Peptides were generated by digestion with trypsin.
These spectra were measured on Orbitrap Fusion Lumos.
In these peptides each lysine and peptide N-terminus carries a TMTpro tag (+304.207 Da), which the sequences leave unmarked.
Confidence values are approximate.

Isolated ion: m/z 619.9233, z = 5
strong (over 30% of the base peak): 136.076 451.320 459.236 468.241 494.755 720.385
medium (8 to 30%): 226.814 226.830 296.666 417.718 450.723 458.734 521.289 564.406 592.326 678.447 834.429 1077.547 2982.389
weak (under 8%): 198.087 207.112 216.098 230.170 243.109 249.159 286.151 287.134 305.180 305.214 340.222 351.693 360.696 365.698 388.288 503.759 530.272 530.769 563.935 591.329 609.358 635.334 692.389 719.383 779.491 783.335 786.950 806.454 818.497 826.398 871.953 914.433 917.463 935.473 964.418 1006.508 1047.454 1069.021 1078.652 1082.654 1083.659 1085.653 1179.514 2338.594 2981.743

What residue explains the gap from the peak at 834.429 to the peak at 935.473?
A difference of 101.044 is observed; it matches threonine (T), residue mass 101.048.

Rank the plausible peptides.
TDAQNTAAYIGNGDRAETYTGGLK (99%)

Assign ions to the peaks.
451.320 -> y1+; 564.406 -> y2+; 678.447 -> y4+; 779.491 -> y5+; 871.953 -> y14++; 521.289 -> b2+; 592.326 -> b3+; 720.385 -> b4+; 834.429 -> b5+; 935.473 -> b6+; 1006.508 -> b7+; 1077.547 -> b8+; 917.463 -> b6-H2O+; 692.389 -> a4+; 198.087 -> internal-TGG-H2O; 216.098 -> internal-TGG; 287.134 -> internal-NTA; 136.076 -> Y immonium; 305.214 -> whole tag